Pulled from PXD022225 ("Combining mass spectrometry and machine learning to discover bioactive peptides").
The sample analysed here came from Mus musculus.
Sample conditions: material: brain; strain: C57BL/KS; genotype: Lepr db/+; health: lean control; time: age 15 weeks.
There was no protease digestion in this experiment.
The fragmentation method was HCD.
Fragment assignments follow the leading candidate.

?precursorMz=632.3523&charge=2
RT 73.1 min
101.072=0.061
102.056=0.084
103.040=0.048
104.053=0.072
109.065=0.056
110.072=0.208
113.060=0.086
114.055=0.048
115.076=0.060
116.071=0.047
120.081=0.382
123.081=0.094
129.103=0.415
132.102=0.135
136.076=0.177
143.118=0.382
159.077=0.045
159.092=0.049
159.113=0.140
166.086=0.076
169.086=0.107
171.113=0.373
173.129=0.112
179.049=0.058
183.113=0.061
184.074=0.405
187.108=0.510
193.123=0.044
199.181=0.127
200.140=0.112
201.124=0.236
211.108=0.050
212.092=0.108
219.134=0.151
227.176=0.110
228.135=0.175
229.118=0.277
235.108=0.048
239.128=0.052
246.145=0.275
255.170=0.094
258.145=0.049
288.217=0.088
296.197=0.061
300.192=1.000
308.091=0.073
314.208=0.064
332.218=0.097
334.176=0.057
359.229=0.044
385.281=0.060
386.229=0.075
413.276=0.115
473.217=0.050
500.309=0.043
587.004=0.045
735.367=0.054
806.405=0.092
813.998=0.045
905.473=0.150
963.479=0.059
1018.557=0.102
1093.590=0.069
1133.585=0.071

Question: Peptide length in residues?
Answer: Length: 12 residues.

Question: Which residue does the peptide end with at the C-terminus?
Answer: Leucine or isoleucine, written L/I.

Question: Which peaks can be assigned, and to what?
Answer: 132.102 (y1), 246.145 (y2), 359.229 (y3), 1093.590 (y10), 171.113 (b2), 258.145 (b3), 806.405 (b8), 905.473 (b9), 1018.557 (b10), 228.135 (y2-H2O), 229.118 (y2-NH3), 143.118 (a2), 334.176 (internal-SFV), 120.081 (Imm-F)

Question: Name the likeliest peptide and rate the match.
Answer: {"VASDAKSFVLNL": 0.99}

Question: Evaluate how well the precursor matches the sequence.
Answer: We calculate m/z 632.3508, so the error is +2.4 ppm.

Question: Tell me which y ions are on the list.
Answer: y1, y2, y3 and y10.

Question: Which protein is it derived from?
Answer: Galectin-1 (Lgals1, P16045), residues 24 to 35.